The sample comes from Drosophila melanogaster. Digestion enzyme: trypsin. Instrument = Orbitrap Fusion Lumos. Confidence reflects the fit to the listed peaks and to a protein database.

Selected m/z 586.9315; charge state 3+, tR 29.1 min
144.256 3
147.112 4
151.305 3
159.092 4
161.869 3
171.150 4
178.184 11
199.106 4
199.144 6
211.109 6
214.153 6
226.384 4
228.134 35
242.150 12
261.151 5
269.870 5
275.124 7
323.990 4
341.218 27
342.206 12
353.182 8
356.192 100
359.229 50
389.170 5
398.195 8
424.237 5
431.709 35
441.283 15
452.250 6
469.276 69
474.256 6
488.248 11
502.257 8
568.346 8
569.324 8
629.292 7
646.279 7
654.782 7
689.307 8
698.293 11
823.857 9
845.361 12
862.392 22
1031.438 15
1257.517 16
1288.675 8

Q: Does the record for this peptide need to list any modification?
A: Yes, the peptide has carbamidomethylation on C10.

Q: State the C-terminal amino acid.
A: Lysine, K.

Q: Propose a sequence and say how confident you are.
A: INHHPEWFNC[Carbamidomethyl]YNK
Reliability: confident

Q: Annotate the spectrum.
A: 147.112 -> y1; 159.092 -> immonium W; 211.109 -> b2-17; 228.134 -> b2; 261.151 -> y2; 474.256 -> a4; 502.257 -> b4; 698.293 -> y5; 845.361 -> y6; 1031.438 -> y7; 1257.517 -> y9

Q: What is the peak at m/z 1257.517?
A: m/z 1257.517, ion y9, the last 9 residues (PEWFNCYNK), charge 1+.

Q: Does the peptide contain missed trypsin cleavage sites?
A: Missed sites: 0.

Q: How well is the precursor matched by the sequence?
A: The mass error is -0.3 ppm, as the calculated m/z is 586.9317.

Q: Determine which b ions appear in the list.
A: b2 and b4.